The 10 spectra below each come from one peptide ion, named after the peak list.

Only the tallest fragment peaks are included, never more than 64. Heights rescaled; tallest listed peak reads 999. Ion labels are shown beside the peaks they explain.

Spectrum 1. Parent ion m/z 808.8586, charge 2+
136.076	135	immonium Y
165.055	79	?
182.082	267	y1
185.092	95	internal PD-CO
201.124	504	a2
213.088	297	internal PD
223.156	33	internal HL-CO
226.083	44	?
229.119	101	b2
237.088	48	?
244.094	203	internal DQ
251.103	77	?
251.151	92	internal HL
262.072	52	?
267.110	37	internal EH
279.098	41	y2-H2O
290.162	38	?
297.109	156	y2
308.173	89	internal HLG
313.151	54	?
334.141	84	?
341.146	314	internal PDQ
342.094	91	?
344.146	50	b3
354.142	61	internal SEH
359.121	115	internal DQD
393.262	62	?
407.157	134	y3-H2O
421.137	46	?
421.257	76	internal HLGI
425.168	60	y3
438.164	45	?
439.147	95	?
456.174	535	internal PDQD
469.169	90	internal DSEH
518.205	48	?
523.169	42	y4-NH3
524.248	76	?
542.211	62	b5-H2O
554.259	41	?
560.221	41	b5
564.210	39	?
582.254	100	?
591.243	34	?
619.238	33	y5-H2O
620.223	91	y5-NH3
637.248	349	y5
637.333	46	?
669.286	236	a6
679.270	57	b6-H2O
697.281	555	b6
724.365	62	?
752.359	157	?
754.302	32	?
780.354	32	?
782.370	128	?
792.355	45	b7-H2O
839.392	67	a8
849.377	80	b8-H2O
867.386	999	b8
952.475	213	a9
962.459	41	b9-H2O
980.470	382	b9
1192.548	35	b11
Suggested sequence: DIDSEHLGIPDQDY (near certain, 99%)
Modifications: none
Explained intensity: 81%
Protein match: Proliferating cell nuclear antigen (pcn-1, O02115)

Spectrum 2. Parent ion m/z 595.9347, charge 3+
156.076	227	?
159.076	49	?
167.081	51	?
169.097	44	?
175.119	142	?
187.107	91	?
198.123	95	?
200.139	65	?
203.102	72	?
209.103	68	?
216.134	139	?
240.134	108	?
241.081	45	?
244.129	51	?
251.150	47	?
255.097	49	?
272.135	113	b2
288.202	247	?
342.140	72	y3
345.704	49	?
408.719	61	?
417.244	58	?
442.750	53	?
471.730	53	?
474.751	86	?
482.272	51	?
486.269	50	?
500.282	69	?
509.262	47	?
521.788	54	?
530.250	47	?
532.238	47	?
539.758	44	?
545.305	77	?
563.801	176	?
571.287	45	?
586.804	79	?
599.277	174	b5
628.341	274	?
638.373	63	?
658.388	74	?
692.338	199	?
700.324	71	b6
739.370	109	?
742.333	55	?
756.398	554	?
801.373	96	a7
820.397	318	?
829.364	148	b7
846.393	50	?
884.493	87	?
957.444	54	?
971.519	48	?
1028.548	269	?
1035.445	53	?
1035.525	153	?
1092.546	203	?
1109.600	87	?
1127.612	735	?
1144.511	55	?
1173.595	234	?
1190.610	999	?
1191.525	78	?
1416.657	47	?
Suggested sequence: RDPTETEKEETGAHAD (very likely, 85%)
Modifications: none
Explained intensity: 8%
Protein match: Small ribosomal subunit protein uS2 (rps-0, P46769)

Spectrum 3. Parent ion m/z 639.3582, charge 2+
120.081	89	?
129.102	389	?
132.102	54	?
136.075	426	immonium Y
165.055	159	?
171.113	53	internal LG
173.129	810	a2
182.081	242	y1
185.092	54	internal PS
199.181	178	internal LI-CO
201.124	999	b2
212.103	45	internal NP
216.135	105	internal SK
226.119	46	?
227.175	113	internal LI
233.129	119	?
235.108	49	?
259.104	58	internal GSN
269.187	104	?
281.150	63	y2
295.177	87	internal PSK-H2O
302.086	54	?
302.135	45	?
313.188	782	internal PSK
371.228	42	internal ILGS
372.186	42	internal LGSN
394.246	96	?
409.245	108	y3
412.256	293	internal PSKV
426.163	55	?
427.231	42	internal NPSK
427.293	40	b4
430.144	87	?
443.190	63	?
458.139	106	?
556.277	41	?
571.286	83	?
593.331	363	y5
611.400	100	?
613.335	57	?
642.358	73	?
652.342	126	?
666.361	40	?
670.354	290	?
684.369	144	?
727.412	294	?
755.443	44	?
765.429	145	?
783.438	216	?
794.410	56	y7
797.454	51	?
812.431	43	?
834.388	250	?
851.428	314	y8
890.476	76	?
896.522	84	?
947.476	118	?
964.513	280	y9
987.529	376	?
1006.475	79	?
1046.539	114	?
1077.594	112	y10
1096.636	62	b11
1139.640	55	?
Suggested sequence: SLILGSNPSKVY (near certain, 99%)
Modifications: none
Explained intensity: 57%
Protein match: RNA-binding protein pno-1 (pno-1, O18216)

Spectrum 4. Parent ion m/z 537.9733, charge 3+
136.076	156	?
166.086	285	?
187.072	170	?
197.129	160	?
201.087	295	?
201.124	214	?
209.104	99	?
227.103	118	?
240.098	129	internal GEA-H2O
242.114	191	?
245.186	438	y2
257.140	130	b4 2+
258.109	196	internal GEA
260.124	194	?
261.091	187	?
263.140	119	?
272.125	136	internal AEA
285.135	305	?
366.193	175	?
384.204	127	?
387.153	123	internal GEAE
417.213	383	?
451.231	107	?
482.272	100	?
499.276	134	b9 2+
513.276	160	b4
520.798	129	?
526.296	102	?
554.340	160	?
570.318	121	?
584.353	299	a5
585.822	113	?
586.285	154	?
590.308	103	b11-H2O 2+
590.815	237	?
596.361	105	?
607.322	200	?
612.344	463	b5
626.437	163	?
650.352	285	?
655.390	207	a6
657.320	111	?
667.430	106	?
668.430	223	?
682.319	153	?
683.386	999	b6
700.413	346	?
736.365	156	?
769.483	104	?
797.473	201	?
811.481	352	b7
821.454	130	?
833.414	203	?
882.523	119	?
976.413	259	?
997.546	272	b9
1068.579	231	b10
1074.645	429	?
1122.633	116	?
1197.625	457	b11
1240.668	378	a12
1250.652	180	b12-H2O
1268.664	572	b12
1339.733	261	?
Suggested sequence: ERINVAKGEAEAVIL (near certain, 99%)
Modifications: none
Explained intensity: 42%
Protein match: Stomatin-like protein stl-1 (stl-1, H2FLJ1)

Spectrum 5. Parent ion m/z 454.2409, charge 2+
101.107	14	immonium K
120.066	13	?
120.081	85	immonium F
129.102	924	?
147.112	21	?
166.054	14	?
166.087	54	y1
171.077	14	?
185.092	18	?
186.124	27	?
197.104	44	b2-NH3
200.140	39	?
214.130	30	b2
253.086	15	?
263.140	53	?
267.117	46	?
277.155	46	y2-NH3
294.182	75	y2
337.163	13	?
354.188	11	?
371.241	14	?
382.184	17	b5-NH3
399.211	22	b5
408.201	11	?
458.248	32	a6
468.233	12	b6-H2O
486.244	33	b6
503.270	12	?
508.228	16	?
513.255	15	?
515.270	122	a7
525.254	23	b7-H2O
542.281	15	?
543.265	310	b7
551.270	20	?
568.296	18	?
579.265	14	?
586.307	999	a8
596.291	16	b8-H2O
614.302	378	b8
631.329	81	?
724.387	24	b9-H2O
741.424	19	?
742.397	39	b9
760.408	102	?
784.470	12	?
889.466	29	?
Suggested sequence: GRGGASGAKF (near certain, 99%)
Modifications: none
Explained intensity: 60%
Protein match: Large ribosomal subunit protein uL14 (rpl-23, P48158)

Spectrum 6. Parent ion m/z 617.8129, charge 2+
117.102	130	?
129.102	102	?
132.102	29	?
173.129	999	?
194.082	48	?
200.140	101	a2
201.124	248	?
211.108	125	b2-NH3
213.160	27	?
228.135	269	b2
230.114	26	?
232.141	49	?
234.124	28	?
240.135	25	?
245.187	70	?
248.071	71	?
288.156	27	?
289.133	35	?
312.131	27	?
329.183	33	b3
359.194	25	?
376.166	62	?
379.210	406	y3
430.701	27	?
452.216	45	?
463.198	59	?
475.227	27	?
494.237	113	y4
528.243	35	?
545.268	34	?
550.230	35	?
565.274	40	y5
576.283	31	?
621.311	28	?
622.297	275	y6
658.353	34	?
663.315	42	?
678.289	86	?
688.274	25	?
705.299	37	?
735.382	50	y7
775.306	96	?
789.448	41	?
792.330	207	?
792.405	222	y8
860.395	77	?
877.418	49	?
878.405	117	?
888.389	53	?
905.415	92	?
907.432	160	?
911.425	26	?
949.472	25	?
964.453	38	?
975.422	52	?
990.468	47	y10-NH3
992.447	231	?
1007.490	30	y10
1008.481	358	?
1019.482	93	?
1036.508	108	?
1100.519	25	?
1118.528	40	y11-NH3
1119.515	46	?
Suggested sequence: VQTNGIGAN(deam)GRF (near certain, 99%)
Modifications: deamidation on N9
Explained intensity: 28%
Protein match: Histone H1.5 (hil-5, O01833)

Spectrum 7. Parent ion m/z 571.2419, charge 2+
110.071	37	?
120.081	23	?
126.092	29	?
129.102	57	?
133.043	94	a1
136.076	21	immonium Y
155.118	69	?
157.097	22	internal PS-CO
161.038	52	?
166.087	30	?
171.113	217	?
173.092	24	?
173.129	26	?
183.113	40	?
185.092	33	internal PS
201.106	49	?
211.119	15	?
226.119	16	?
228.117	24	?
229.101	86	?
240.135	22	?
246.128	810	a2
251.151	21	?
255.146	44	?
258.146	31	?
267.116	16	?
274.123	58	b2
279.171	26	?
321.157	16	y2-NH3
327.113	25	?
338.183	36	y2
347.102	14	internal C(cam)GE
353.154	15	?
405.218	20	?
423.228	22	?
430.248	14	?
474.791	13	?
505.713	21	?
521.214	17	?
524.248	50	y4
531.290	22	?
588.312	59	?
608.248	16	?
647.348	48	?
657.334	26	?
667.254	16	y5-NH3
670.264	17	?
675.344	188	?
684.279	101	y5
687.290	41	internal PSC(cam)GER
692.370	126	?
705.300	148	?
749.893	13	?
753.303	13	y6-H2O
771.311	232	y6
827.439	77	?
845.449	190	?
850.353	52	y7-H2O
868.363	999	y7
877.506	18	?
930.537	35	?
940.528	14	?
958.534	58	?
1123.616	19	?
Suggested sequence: C(cam)LPSC(cam)GERY (near certain, 99%)
Modifications: carbamidomethylation on C1 and carbamidomethylation on C5
Explained intensity: 55%
Protein match: Cysteine synthase 1 (cysl-1, Q93244)

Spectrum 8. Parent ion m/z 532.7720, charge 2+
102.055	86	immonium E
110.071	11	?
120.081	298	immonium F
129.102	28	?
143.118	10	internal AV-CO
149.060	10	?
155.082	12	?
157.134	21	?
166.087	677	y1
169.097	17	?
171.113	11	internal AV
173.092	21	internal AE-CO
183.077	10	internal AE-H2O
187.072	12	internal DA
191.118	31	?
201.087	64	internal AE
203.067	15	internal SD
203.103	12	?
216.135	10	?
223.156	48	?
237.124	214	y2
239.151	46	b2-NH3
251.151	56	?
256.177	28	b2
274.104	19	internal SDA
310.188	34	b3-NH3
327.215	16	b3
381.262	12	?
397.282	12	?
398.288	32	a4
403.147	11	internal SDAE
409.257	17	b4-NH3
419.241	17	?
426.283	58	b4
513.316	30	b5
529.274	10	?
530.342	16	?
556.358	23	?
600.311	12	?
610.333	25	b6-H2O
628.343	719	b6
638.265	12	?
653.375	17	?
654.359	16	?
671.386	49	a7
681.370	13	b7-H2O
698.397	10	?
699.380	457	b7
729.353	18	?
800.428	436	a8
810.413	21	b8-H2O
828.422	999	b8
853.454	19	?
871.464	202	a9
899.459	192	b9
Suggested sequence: VRAVSDAEAF (near certain, 99%)
Modifications: none
Explained intensity: 91%
Protein match: Ribosome biogenesis protein NSA2 homolog (CELE_W09C5.1, G5EFH0)

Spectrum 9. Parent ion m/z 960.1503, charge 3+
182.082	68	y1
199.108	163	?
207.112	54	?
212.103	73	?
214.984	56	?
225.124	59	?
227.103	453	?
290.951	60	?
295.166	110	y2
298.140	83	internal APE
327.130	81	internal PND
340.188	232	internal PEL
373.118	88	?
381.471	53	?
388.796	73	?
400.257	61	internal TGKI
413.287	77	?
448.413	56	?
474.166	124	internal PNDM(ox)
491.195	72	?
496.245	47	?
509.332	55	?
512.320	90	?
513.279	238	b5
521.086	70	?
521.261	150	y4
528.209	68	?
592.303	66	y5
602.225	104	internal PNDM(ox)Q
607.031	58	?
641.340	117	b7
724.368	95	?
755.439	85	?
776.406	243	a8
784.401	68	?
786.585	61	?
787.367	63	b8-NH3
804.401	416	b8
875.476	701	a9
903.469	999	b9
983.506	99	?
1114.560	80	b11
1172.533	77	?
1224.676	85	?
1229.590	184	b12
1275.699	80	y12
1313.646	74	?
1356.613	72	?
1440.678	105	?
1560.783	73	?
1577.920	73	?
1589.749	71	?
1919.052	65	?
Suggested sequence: RAAVDAGYVPNDM(ox)QVGQTGKIVAPELY (very likely, 90%)
Modifications: oxidation on M13
Explained intensity: 60%
Protein match: Probable electron transfer flavoprotein subunit alpha, mitochondrial (F27D4.1, Q93615)

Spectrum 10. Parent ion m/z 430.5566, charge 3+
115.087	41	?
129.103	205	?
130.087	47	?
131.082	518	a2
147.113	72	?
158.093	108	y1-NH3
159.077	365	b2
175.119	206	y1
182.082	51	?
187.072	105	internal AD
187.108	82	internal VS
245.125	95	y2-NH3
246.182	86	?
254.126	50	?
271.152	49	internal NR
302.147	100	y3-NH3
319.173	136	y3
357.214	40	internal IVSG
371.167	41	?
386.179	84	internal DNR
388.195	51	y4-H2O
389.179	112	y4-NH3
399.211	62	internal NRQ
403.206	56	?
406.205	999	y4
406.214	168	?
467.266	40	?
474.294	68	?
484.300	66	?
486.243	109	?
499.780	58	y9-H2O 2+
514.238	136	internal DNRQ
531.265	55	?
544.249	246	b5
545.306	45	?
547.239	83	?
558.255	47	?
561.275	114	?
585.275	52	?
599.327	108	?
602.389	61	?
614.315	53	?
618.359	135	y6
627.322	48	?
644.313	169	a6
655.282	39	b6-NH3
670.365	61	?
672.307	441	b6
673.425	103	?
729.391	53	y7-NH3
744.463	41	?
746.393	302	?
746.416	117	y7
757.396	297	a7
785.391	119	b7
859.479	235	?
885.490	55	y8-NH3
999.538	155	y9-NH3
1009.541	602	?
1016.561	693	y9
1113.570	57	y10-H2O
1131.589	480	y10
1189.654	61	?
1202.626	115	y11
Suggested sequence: SADNRQIVSGSR (near certain, 99%)
Modifications: none
Explained intensity: 67%
Protein match: Small ribosomal subunit protein RACK1 (rack-1, Q21215)

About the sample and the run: The sample originates from Caenorhabditis elegans. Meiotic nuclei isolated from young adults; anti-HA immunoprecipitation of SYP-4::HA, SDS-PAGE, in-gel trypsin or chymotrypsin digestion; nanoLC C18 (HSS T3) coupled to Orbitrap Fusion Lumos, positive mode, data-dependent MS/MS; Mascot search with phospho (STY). The proteins had been digested by chymotrypsin.